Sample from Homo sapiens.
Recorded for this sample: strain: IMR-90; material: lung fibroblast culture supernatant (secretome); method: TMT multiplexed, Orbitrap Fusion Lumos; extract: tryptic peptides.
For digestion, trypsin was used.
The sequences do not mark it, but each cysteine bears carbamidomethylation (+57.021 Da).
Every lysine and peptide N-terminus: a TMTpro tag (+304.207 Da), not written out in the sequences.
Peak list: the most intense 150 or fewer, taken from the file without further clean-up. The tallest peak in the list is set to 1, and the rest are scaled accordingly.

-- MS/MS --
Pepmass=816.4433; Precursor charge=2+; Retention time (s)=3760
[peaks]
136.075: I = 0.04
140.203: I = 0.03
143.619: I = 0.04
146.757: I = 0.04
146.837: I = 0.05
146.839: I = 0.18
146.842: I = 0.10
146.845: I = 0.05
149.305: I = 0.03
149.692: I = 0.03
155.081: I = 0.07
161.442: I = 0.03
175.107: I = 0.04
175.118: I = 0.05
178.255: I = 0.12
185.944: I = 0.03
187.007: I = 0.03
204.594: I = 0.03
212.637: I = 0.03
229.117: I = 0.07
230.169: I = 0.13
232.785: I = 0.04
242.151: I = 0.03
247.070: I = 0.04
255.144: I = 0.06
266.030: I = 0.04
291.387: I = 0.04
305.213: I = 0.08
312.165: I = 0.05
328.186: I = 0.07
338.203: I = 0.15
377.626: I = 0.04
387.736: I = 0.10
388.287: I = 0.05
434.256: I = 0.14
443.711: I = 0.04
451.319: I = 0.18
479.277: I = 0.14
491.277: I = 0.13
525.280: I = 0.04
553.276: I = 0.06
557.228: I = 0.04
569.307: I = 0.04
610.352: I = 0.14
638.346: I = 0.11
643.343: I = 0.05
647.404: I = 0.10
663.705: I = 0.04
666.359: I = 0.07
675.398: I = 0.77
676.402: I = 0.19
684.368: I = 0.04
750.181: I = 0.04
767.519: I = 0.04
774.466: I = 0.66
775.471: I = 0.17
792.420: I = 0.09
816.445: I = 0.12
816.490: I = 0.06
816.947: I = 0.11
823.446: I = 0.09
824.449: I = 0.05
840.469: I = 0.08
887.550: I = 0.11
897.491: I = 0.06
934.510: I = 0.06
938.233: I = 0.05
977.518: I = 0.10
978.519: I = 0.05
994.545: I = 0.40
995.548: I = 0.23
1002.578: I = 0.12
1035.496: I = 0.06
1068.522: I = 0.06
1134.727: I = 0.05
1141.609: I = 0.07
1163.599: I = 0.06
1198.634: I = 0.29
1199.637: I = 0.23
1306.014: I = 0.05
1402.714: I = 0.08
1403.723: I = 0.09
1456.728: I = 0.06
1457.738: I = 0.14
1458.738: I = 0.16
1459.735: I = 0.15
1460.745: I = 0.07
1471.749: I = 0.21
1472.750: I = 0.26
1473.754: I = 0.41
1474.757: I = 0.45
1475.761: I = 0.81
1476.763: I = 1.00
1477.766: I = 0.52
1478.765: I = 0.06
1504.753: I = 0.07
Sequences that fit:
  EGFPGPPGFIGPR (prob. 0.99)
Modified residues: only the fixed ones; Monoisotopic mass: 1630.8792 Da; Mass error: -4.4 ppm; Bond coverage: 6 of 12; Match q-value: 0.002; Order not shown by the fragments: P6-P12
Fragment assignments: 175.12: y1, 255.14: y2-NH3, 305.21: intact tag, 312.17: y3-NH3, 434.26: b1, 491.28: b2, 610.35: a3, 638.35: b3, 792.42: b5, 816.45: precursor 2+, 816.95: precursor 2+ M+1, 823.45: y8-NH3, 824.45: y8-NH3 M+1, 840.47: y8, 897.49: y9, 977.52: y10-NH3, 978.52: y10-NH3 M+1, 994.55: y10, 995.55: y10 M+1, 1141.61: y11, 1198.63: y12, 1199.64: y12 M+1